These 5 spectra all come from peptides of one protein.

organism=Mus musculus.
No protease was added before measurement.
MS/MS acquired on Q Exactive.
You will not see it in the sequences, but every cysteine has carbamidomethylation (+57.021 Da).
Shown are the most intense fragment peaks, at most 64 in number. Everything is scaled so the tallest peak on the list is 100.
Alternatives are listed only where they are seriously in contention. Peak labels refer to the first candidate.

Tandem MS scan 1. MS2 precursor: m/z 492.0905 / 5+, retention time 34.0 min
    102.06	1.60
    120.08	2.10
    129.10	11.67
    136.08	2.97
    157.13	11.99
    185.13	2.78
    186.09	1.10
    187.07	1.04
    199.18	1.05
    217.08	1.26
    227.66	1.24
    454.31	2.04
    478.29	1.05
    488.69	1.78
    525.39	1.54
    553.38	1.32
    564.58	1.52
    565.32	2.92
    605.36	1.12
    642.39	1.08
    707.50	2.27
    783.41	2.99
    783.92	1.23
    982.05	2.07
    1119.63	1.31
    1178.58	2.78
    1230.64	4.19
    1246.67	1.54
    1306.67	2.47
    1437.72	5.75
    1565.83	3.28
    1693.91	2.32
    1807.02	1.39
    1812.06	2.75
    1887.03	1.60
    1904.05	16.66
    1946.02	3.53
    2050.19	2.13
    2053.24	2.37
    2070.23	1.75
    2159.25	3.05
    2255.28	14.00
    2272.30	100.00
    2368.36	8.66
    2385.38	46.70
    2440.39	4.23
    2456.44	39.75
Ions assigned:
1178.58  y10
1306.67  y11 +K
1437.72  y12 +M
1565.83  y13 +K
783.41  y13++
1693.91  y14 +K
1807.02  y15 +L
1904.05  y16 +P
2159.25  y18 +RV
2272.30  y19 +I
2385.38  y20 +L
185.13  b2 +AL
454.31  b4 +IR
227.66  b4++
553.38  b5 +V
186.09  y2-H2O
187.07  y2-NH3
1887.03  y16-NH3
2255.28  y19-NH3
2368.36  y20-NH3
157.13  a2
525.39  a5
488.69  precursor-NH3^5
102.06  immonium E
Possible identities:
  ALIRVPLKKMKSIRETMKEQG (99%)

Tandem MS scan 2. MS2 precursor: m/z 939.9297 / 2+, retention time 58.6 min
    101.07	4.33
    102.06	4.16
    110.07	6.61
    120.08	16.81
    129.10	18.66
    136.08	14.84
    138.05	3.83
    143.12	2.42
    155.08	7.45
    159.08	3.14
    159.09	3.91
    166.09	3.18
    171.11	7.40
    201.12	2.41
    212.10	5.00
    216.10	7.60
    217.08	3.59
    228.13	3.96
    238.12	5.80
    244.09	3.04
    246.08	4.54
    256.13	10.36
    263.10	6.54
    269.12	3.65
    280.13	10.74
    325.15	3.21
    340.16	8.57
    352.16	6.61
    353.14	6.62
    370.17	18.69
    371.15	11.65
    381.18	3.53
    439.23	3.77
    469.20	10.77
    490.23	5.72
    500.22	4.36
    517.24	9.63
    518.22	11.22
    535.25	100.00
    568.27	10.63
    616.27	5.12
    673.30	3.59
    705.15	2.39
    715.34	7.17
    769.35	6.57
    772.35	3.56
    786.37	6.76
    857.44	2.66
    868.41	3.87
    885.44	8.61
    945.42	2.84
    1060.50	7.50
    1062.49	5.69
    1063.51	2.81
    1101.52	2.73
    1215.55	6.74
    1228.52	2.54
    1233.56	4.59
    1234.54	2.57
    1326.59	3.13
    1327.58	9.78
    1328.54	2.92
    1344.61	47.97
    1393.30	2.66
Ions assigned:
166.09  y1 +F
280.13  y2 +N
381.18  y3 +T
535.25  y5 +PG
439.23  b4
568.27  b5 +E
715.34  b6 +F
772.35  b7 +G
885.44  b8 +L
1101.52  b10 +SE
1215.55  b11 +N
1344.61  b12 +E
263.10  y2-NH3
517.24  y5-H2O
518.22  y5-NH3
868.41  b8-NH3
1326.59  b12-H2O
1327.58  b12-NH3
143.12  internal-GL-CO
155.08  internal-PG
159.08  internal-GT
171.11  internal-GL
201.12  internal-LS
212.10  internal-PN
216.10  internal-TN
217.08  internal-SE
238.12  internal-PGT-H2O
244.09  internal-EN
256.13  internal-PGT
340.16  internal-PNQ
370.17  internal-PGTN
469.20  internal-PNQE
616.27  internal-PNQEF
673.30  internal-PNQEFG
101.07  immonium Q
102.06  immonium E
120.08  immonium F
Possible identities:
  VPNQEFGLSENEPGTNF (99%)

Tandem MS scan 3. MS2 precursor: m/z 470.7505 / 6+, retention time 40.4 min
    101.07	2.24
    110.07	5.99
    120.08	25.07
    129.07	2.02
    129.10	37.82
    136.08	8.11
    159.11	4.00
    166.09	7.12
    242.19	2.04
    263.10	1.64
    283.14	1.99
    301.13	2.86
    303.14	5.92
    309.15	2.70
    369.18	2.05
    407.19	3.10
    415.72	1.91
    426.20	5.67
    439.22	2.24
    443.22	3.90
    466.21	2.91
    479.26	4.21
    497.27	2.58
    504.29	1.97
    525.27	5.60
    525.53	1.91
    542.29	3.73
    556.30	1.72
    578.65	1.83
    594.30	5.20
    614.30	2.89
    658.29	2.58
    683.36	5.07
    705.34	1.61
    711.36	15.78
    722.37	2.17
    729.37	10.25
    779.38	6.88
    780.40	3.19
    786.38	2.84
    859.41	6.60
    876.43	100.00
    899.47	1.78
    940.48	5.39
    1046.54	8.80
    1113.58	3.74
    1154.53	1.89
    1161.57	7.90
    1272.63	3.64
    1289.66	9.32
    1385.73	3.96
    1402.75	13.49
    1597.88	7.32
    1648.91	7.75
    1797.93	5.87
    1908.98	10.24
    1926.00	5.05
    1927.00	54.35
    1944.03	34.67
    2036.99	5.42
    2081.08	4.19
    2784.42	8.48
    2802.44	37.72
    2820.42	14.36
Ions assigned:
166.09  y1 +F
303.14  y2 +H
466.21  y3 +Y
594.30  y4 +K
722.37  y5 +Q
779.38  y6 +G
876.43  y7 +P
1154.53  y9 +YD
2036.99  y16
443.22  b4
542.29  b5 +V
1944.03  b16
1113.58  b19++ +PGQ
859.41  y7-NH3
369.18  b3-NH3
426.20  b4-NH3
525.27  b5-NH3
1648.91  b14-NH3
1926.00  b16-H2O
1927.00  b16-NH3
2081.08  b18-NH3
940.48  precursor+++
242.19  internal-LK
263.10  internal-DF
283.14  internal-PGQ
301.13  internal-YH
407.19  internal-KYD
711.36  internal-PGQKYH
101.07  immonium Q
110.07  immonium H
120.08  immonium F
136.08  immonium Y
Possible identities:
  KEQGVLKDFLKNHKYDPGQKYHF (99%)

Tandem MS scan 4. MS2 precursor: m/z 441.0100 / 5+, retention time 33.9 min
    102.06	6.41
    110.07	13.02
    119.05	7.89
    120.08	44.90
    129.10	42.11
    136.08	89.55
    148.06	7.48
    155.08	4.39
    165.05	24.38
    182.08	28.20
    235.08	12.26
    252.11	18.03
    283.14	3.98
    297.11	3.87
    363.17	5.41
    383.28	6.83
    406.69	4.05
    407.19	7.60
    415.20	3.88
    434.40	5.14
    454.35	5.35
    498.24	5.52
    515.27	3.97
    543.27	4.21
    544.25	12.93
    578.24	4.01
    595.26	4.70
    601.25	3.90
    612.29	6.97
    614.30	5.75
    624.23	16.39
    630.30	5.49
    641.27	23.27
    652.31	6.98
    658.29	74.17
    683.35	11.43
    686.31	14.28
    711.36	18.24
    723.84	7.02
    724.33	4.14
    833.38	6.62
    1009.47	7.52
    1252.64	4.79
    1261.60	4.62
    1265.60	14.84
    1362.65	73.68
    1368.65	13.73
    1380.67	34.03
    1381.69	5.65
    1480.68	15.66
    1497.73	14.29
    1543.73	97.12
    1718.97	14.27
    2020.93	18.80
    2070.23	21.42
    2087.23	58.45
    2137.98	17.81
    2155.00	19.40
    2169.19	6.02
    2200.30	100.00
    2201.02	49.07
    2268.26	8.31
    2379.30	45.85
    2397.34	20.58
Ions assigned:
182.08  y1 +Y
297.11  y2 +D
686.31  y6
833.38  y7 +F
1261.60  y10 +KYH
723.84  y12++ +GQ
1543.73  y13 +P
252.11  b2 +NH
543.27  b4 +KY
658.29  b5 +D
406.69  b7++ +PG
1368.65  b11
235.08  b2-NH3
363.17  b3-NH3
641.27  b5-NH3
515.27  a4
630.30  a5
2201.02  precursor
283.14  internal-PGQ
544.25  internal-HKYD
711.36  internal-PGQKYH
110.07  immonium H
120.08  immonium F
136.08  immonium Y
Possible identities:
  NHKYDPGQKYHFGKFGDY (99%)

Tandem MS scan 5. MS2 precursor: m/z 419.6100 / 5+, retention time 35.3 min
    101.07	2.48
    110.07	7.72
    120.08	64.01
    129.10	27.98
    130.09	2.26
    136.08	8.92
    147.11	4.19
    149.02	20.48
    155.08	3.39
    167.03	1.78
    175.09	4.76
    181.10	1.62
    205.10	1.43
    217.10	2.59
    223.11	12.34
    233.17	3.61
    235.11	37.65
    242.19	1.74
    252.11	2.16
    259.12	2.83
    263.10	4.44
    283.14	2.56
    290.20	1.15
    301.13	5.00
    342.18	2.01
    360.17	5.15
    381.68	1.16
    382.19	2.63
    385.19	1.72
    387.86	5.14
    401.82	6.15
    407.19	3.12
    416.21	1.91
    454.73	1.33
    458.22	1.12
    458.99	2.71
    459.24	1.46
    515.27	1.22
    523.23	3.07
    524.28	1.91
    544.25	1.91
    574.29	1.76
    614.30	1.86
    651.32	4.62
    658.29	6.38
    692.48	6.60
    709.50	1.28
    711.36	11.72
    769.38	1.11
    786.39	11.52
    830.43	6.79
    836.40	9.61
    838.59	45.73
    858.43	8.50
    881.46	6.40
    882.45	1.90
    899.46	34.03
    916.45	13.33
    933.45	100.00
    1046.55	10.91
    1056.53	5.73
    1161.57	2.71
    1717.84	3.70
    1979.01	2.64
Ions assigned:
223.11  y2 +FG
360.17  y3 +H
523.23  y4 +Y
651.32  y5 +K
836.40  y7 +GQ
933.45  y8 +P
1979.01  y16
263.10  b2 +DF
1046.55  b8
1161.57  b9 +D
387.86  b9+++
786.39  b13++
381.68  y6-NH3++
515.27  b8-NH3++
1717.84  b14-NH3
235.11  a2
155.08  internal-PG
242.19  internal-LK
252.11  internal-NH
283.14  internal-PGQ
301.13  internal-YH
407.19  internal-KYD
544.25  internal-HKYD
711.36  internal-PGQKYH
101.07  immonium Q
110.07  immonium H
120.08  immonium F
136.08  immonium Y
Possible identities:
  DFLKNHKYDPGQKYHFG (99%)

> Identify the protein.
Gastricsin (Pgc, Q9D7R7).

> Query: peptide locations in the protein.
ALIRVPLKKMKSIRETMKEQG (17-37), KEQGVLKDFLKNHKYDPGQKYHF (34-56), DFLKNHKYDPGQKYHFG (41-57), NHKYDPGQKYHFGKFGDY (45-62), VPNQEFGLSENEPGTNF (158-174).

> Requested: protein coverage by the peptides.
Covered residues: 63/392 (16%).